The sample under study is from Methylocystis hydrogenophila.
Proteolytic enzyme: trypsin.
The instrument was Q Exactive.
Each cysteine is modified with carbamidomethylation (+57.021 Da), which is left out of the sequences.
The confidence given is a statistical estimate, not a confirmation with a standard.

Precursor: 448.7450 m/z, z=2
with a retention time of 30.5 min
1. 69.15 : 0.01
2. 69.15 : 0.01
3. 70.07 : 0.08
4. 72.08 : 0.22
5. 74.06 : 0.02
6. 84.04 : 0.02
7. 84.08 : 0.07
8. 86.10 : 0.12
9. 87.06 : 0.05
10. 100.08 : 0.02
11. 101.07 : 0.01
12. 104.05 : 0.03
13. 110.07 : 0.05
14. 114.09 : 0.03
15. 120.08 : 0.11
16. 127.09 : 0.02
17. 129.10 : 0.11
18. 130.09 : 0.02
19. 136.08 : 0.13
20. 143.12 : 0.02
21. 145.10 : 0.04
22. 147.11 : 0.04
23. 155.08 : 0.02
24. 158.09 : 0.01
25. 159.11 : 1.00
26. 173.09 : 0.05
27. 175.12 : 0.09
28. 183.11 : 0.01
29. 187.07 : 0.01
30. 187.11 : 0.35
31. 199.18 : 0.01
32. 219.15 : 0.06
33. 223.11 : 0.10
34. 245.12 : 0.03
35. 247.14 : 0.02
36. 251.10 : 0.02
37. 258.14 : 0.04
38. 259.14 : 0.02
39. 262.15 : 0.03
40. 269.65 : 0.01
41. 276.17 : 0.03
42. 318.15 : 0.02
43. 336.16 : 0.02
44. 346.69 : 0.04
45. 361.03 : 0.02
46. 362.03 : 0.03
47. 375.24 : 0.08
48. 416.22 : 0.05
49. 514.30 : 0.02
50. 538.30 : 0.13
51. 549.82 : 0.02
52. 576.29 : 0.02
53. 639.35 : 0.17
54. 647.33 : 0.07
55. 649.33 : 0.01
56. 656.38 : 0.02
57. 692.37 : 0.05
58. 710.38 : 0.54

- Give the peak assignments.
  - imm V, 72.08
- imm T, 74.06
- imm Y, 136.08
- int. AT-CO, 145.10
- int. AT-H2O, 155.08
- y1-NH3, 158.09
- a2, 159.11
- int. AT, 173.09
- y1, 175.12
- b2, 187.11
- b3, 258.14
- y2-NH3, 259.14
- y4++, 269.65
- y2, 276.17
- int. ATY-H2O, 318.15
- int. ATY, 336.16
- y6-H2O++, 346.69
- y3, 375.24
- y4, 538.30
- y5, 639.35
- y6-H2O, 692.37
- y6, 710.38

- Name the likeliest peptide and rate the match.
  SVATYVTR
Reliability: firm

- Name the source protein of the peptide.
  Acetylornithine deacetylase (argE, A0ABX6EDF5, Methylocystis rosea), residues 177 to 184.

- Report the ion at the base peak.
  The peak at m/z 159.11 is a2: the first 2 residues (SV), charge 1+, minus CO.